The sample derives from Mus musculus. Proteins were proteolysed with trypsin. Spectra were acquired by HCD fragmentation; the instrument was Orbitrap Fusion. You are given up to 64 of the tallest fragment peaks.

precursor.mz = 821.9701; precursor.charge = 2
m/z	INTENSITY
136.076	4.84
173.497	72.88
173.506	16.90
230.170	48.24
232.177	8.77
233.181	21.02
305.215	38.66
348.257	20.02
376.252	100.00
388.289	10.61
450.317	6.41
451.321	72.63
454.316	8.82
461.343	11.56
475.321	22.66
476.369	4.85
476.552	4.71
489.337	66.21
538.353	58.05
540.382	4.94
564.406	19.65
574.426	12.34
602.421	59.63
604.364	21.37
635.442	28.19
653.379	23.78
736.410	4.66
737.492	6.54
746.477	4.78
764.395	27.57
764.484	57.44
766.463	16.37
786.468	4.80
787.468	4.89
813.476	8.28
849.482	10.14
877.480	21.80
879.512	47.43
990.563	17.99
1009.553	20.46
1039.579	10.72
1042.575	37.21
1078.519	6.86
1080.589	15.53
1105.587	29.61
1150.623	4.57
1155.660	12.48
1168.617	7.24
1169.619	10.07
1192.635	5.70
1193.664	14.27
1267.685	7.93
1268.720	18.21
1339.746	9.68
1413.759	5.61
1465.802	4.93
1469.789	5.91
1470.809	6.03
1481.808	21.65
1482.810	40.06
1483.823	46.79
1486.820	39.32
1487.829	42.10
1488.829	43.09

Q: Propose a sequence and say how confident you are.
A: [+304.2071]-AVEC[+57.0215]LLDSK[+304.2071] (firm, 99%)

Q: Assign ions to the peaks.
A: b1 376.25, y1 451.32, y2 538.35, tag ion 305.22, b7 1105.59, b4 764.40, y3 653.38, b2 475.32, b5 877.48, b3 604.36, a1 348.26, b6 990.56, y4 766.46, y6 1039.58, a5 849.48, y7 iso1 1169.62, y8 1267.69, y7 1168.62

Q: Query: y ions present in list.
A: y1, y2, y3, y4, y6, y7 and y8.

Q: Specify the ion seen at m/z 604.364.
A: m/z 604.364 corresponds to b3, i.e. the first 3 residues (AVE), charge 1+.